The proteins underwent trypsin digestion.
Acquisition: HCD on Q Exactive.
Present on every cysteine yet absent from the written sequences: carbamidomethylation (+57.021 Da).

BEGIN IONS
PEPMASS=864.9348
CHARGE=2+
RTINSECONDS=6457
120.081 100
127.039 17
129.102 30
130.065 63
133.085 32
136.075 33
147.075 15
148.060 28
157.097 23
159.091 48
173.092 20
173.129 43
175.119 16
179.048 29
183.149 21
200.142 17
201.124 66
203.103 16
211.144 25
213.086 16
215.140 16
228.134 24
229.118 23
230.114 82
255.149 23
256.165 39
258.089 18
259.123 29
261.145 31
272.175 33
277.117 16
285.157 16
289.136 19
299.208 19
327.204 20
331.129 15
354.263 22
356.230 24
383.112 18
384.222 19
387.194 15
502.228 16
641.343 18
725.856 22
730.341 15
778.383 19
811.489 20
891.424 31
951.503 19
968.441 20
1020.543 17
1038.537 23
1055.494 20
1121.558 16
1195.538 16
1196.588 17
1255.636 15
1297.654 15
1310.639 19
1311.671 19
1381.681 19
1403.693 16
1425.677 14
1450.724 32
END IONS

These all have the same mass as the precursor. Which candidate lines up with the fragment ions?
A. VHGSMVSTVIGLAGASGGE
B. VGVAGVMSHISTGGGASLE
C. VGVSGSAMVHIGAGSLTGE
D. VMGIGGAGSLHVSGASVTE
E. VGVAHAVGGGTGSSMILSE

Answer: B, VGVAGVMSHISTGGGASLE. Matched b and y ions by option: 1 for A, 11 for B, 5 for C, 3 for D and 5 for E.

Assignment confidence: confident, 99%
Explained peaks: b3 256.165; b17-H2O 1450.724; y2 261.145; a2 129.102; y1 148.060; int(GVA) 228.134; a5 356.230; b11 1038.537; b2 157.097; b17-H2O^2 725.856; b4 327.204; b15 1310.639; b10 951.503; b5 384.222; a4 299.208; b16 1381.681; b13 1196.588; int(GVAG) 285.157; b12-H2O 1121.558